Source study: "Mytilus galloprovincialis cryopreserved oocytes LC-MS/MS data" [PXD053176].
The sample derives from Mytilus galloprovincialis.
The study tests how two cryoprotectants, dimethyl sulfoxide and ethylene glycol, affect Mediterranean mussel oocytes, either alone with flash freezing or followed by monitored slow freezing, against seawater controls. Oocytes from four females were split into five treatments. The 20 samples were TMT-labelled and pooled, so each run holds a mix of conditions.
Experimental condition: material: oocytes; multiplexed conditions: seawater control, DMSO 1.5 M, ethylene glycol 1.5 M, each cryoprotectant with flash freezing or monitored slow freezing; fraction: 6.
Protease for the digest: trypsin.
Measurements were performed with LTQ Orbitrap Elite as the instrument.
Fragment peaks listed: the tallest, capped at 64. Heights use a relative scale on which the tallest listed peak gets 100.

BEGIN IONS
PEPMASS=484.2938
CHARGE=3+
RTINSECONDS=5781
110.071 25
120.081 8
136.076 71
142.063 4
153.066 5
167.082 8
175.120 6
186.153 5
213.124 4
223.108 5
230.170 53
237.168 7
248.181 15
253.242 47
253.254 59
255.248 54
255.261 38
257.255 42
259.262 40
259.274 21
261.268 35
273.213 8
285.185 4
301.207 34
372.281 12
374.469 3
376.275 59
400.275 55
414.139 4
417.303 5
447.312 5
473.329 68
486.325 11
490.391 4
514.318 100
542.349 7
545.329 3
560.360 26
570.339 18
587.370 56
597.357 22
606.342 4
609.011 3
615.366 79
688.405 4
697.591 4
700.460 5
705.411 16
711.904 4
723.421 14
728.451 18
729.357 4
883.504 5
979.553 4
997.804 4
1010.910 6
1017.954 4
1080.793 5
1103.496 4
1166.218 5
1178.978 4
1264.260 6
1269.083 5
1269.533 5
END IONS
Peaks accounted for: 136.076 imm. Y, 230.170 whole tag, 237.168 y2^2, 273.213 a1, 301.207 b1, 372.281 a2, 376.275 y1, 400.275 b2, 473.329 y2, 486.325 a3, 514.318 b3, 542.349 y3-H2O, 560.360 y3, 587.370 a4, 597.357 b4-H2O, 615.366 b4, 700.460 a5, 705.411 y4-H2O, 723.421 y4, 728.451 b5
Interpretation: (tmt)-AVNTLYSPK(tmt)
Confidence: very strong, 99%
Modified residues: a TMT 6/10/11-plex tag on the N-terminus and a TMT 6/10/11-plex tag on K9
Molecular formula: C61[13C]8H113N13[15N]2O18
Calculated monoisotopic mass: 1449.8597 Da
Mass error: -0.1 ppm
Bonds covered: 8 of 8
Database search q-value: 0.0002
Organism: Mytilus galloprovincialis
Observed mass: 1449.860 Da
Residues whose order the peaks leave open: none